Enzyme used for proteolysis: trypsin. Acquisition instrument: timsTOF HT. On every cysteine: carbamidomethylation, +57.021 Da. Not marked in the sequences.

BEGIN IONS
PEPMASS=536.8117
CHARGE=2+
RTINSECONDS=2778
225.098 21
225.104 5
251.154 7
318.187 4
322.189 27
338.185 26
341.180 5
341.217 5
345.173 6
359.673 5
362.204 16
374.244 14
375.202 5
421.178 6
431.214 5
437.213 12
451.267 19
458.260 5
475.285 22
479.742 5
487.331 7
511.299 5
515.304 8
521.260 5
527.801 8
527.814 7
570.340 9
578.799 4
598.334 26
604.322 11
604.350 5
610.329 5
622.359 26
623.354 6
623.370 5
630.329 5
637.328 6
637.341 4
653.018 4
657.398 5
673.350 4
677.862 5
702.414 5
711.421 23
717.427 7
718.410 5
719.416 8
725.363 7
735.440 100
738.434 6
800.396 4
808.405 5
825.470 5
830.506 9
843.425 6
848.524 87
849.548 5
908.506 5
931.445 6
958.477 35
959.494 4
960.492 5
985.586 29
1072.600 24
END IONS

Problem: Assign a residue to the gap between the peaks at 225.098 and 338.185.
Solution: Here the gap is 113.087, a match for leucine or isoleucine (L/I) with its residue mass of 113.084.

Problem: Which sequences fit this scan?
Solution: SHILFLNTK (firm)

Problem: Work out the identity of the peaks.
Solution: 225.098 -> b2; 338.185 -> b3; 345.173 -> y3-NH3; 362.204 -> y3; 374.244 -> int(ILF); 375.202 -> int(FLN); 451.267 -> b4; 458.260 -> y4-NH3; 475.285 -> y4; 487.331 -> int(ILFL); 527.801 -> p-H2O++; 570.340 -> a5; 598.334 -> b5; 604.350 -> y5-H2O; 622.359 -> y5; 711.421 -> b6; 717.427 -> y6-H2O; 718.410 -> y6-NH3; 735.440 -> y6; 825.470 -> b7; 830.506 -> y7-H2O; 848.524 -> y7; 908.506 -> b8-H2O; 985.586 -> y8

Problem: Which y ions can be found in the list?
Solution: y3, y4, y5, y6, y7 and y8.

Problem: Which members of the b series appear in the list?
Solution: b2, b3, b4, b5, b6 and b7.

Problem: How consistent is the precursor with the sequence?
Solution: m/z calculated: 536.8111. Resulting error: +1.1 ppm.